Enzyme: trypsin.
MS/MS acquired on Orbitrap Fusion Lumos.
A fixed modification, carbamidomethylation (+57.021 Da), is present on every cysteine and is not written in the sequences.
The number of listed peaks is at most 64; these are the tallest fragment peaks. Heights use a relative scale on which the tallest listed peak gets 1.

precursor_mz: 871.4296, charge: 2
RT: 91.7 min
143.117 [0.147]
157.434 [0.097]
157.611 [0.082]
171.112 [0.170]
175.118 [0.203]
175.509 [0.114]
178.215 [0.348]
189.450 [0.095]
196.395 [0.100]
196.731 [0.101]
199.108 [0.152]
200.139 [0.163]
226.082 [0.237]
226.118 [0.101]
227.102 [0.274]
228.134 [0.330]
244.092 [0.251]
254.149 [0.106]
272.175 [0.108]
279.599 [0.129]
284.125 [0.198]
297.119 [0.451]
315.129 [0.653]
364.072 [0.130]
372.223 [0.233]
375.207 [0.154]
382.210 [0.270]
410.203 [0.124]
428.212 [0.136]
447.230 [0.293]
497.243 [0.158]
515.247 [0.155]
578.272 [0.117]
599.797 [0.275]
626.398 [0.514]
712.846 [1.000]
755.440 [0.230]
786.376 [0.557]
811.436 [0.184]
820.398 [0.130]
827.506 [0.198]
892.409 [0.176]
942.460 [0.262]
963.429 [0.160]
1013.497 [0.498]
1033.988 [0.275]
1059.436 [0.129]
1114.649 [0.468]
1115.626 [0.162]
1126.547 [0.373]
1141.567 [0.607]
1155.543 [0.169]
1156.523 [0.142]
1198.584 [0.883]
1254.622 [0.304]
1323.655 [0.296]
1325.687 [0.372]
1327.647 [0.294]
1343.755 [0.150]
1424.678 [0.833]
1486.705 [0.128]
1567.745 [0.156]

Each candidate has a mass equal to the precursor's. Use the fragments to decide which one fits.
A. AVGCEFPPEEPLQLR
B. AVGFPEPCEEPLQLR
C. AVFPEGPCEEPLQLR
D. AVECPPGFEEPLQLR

Candidate C. b and y ions with a match: 7 for A, 9 for B, 11 for C and 6 for D.

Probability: 99%
Marked peaks: 175.118 [y1], 626.398 [y5], 755.440 [y6], 1141.567 [y9], 1198.584 [y10], 599.797 [y10^2+], 1424.678 [y12], 712.846 [y12^2+], 786.376 [y13^2+], 171.112 [b2], 1567.745 [b14], 143.117 [a2], 284.125 [internal-PEG]